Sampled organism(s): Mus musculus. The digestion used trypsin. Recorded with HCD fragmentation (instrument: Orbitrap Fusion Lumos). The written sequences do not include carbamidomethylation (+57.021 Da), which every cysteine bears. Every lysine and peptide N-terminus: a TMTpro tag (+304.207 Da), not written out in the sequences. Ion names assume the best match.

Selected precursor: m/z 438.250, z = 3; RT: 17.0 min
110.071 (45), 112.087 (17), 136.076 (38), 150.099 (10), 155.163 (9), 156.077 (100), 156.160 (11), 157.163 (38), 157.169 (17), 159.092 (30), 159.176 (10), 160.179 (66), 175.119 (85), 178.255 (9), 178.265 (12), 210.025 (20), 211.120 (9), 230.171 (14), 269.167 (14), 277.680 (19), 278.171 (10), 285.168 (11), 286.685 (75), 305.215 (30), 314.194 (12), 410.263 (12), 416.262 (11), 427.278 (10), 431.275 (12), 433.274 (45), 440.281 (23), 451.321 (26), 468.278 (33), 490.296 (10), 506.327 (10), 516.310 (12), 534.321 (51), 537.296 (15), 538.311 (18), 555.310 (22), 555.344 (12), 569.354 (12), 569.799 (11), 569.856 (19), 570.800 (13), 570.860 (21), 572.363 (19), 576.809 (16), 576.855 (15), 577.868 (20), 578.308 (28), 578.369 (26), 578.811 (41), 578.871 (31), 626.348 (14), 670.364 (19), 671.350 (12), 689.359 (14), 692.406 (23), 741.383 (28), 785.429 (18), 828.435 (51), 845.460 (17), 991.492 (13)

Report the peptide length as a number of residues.
8 residues long.

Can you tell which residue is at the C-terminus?
R (arginine).

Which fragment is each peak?
| m/z | ion |
|---|---|
| 175.12 | y1 |
| 572.36 | y4 |
| 286.69 | y4++ |
| 845.46 | y7 |
| 468.28 | b1 |
| 555.31 | b2 |
| 626.35 | b3 |
| 314.19 | y2-NH3 |
| 427.28 | y3-NH3 |
| 278.17 | y4-NH3++ |
| 670.36 | y5-NH3 |
| 828.44 | y7-NH3 |
| 537.30 | b2-H2O |
| 440.28 | a1 |
| 112.09 | immonium R-NH3 |
| 136.08 | immonium Y |
| 305.22 | cleaved tag |

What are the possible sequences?
* YSADQIRR (confident)

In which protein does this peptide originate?
Ubiquitin-protein ligase E3A (Ube3a, O08759), residues 326 to 333.

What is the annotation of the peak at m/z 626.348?
The identity of the m/z 626.348 peak is b3: the first 3 residues (YSA), charge 1+.

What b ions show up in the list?
b1, b2 and b3.

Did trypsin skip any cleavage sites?
1 in total, after R7.